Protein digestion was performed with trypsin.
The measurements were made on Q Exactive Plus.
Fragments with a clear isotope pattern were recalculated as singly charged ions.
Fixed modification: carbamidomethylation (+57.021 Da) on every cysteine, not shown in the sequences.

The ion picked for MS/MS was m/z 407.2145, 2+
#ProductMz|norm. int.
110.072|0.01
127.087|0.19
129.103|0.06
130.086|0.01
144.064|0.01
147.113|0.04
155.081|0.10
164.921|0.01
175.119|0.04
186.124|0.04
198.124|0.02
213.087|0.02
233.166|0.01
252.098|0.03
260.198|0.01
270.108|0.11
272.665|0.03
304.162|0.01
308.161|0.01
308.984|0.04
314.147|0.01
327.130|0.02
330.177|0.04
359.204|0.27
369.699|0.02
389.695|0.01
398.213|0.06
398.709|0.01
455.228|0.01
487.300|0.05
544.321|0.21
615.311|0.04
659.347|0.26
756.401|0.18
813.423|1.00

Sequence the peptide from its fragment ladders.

With m/z 407.2145 and charge 2+, the precursor has a neutral mass of 812.414 Da.

From the C-terminus, the y series, with water plus one proton (19.018) as its origin:
y1 175.119: +156.101 = R
y3 359.204: +184.085 = possibly P + S
y4 487.300: +128.096 = K
y5 544.321: +57.021 = G
y6 659.347: +115.026 = D
y7 756.401: +97.054 = P
Last y ion to whole peptide (MH+): 57.02 = G

We read the b series from the N-terminus, starting from a proton (1.007):
b2 155.081: +154.074 = possibly G + P
b3 270.108: +115.027 = D
b4 327.130: +57.022 = G
b5 455.228: +128.098 = K
(MH+ - H2O) less the final b ion: 340.18 = an unread stretch

Combined: GPDGK[184.085]R. These steps give only the mass of each gap.

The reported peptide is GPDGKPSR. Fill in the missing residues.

184.085 = PS (calculated 184.085)
Total: 812.414 Da calculated, 812.414 Da from the precursor.

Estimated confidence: 99%
Marked peaks:
  813.423 precursor
  359.204 y3
  659.347 y6
  544.321 y5
  127.087 a2
  756.401 y7
  270.108 b3
  155.081 b2
  398.213 precursor-H2O++
  487.300 y4
  175.119 y1
  186.124 internal GK
  330.177 y6++
  272.665 y5++
  252.098 b3-H2O
  327.130 b4
  369.699 y7-H2O++
  213.087 internal PD
  455.228 b5